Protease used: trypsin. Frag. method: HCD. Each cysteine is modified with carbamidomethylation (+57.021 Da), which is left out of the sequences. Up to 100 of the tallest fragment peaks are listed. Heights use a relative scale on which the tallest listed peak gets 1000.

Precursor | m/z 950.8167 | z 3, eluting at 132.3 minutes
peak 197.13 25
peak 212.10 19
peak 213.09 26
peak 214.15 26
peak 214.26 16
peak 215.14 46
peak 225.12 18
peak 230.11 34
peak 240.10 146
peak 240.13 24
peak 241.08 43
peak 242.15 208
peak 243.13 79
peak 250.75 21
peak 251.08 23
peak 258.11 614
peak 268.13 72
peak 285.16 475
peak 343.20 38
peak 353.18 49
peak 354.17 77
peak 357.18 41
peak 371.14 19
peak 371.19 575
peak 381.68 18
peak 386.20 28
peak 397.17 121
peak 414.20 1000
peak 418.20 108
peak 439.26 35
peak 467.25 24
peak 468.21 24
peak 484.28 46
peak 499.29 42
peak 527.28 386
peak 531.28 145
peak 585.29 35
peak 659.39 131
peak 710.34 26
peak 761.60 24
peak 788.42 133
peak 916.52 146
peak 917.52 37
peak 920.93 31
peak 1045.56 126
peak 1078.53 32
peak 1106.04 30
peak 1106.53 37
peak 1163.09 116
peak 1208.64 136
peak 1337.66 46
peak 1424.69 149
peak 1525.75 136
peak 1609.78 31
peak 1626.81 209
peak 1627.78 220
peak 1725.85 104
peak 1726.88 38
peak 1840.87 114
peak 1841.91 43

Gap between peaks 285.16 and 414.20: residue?
That is a gap of 129.04, so it matches glutamate (E) (residue mass 129.04).

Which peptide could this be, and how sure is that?
[Carbamyl]-IQEIIEQLDVTTSEYEKEKLNER (prob. 99%)

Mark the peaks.
int. QL-28 214.15, int. EI-28 215.14, int. EI-18 225.12, int. QE-28 230.11, int. QE-18 240.10, int. QL 242.15, int. EI 243.13, int. QE 258.11, b2-17 268.13, b2 285.16, int. QEI-18 353.18, int. QLD 357.18, int. QEI 371.19, a3 386.20, b3-17 397.17, b3 414.20, y3 418.20, int. QEII 484.28, a4 499.29, b4 527.28, y4 531.28, y5 659.39, y6 788.42, y7 916.52, y8 1045.56, y18(2+) 1106.04, y9 1208.64, y10 1337.66, y11 1424.69, y12 1525.75, y13-17 1609.78, y13 1626.81, y14 1725.85, y15 1840.87